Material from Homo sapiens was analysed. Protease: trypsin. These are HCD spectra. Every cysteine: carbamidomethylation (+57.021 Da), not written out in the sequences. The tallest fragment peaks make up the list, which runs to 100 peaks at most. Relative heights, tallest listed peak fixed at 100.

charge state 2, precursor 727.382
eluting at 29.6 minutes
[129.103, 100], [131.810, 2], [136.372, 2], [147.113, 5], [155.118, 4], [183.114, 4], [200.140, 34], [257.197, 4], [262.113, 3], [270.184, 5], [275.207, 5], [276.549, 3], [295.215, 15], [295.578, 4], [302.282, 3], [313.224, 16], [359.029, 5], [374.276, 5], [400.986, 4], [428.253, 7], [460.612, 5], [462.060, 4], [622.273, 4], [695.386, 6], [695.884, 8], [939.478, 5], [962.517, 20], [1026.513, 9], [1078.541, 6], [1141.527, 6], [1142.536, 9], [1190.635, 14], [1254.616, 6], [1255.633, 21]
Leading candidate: AKLDSSETTM[Oxidation]VKK
Conf.: 0.99
Matched intensity: 72%
Cleavages seen: 7 of 12
From protein: SUMO-activating enzyme subunit 1 (SAE1, Q9UBE0)
What each peak is: y1-H2O = 129.103, b2 = 200.140, y9-CH4SO = 962.517, b3 = 313.224, b3-H2O = 295.215, y9 = 1026.513, precursor-CH4SO^2+ 13C = 695.884, b4 = 428.253, precursor-CH4SO^2+ = 695.386, y11 = 1254.616, y10 = 1141.527, y2 = 275.207, y3 = 374.276, y8 = 939.478, y1 = 147.113, y2-H2O = 257.197, b2-NH3 = 183.114